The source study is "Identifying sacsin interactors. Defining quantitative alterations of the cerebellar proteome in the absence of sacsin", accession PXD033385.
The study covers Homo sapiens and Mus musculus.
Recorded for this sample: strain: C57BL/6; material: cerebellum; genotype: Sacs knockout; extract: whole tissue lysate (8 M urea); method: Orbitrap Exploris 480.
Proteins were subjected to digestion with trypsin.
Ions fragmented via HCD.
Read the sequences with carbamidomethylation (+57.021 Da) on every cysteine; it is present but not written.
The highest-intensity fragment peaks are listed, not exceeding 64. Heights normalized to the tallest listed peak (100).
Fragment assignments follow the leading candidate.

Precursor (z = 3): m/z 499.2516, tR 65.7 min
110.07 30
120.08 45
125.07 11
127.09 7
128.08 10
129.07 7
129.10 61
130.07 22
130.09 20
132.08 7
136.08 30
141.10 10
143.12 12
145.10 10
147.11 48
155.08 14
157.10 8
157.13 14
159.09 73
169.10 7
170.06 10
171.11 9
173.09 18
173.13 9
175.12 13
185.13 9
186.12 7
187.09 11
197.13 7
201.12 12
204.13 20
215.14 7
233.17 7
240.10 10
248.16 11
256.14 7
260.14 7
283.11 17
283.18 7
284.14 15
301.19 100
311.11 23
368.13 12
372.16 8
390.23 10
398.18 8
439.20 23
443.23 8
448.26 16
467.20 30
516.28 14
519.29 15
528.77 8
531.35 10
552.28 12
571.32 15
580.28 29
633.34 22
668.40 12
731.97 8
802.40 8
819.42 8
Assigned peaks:
m/z 120.08: Imm-F
m/z 127.09: PG-CO internal
m/z 129.10: y1-H2O+
m/z 130.09: y1-NH3+
m/z 136.08: Imm-Y
m/z 147.11: y1+
m/z 155.08: PG internal
m/z 157.10: GV internal
m/z 159.09: Imm-W
m/z 186.12: y2-H2O+
m/z 204.13: y2+
m/z 256.14: PW-CO internal
m/z 283.11: a2+
m/z 283.18: y3-H2O+
m/z 284.14: PW internal
m/z 301.19: y3+
m/z 311.11: b2+
m/z 368.13: b3+
m/z 372.16: WNA internal
m/z 398.18: PWN internal
m/z 439.20: a4+
m/z 448.26: y4+
m/z 467.20: b4+
m/z 516.28: b5-CH4SO+
m/z 519.29: y5+
m/z 552.28: a5+
m/z 580.28: b5+
m/z 633.34: y6+
m/z 802.40: y7-NH3+
m/z 819.42: y7+
Candidates, best first: {"M[+15.9949]YGVLPWNAFPGK": "confident, 99%"}
Elemental formula: C72H102N16O17S
Theoretical neutral mass: 1494.7330 Da
Error: +0.0 ppm
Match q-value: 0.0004
Source protein: Myelin proteolipid protein (PLP1, P60201)
Protein positions: 206-218
Species: Homo sapiens
Neutral mass: 1494.733 Da